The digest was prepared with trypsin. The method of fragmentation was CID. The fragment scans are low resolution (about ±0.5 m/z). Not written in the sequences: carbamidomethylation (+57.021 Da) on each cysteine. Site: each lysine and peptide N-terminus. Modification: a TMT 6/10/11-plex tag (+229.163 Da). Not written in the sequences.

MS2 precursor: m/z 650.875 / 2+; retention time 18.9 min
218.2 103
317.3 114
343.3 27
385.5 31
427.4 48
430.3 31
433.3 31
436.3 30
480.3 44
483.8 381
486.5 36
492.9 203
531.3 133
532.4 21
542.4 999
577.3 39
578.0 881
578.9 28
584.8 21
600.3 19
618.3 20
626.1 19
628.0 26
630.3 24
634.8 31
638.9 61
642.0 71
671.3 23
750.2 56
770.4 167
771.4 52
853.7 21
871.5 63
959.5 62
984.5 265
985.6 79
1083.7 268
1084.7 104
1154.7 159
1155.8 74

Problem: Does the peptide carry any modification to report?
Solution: No reportable modification.

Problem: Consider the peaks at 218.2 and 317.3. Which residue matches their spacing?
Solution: For a gap of 99.1, the match is valine (V), with residue mass 99.1.

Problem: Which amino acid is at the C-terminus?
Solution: The residue is glutamine (Q).

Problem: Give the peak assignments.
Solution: 218.2 y2 +AQ, 317.3 y3 +V, 430.3 y4 +I, 531.3 y5 +T, 630.3 y6 +V, 600.3 b4, 671.3 b5 +A, 770.4 b6 +V, 871.5 b7 +T, 984.5 b8 +I, 1083.7 b9 +V, 1154.7 b10 +A, 642.0 parent-18(2+), 532.4 y5 13C, 771.4 b6 13C, 985.6 b8 13C, 1084.7 b9 13C, 1155.8 b10 13C

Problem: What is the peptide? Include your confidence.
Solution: NAGQAVTIVAQ 99%

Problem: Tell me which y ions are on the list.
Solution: y2, y3, y4, y5 and y6.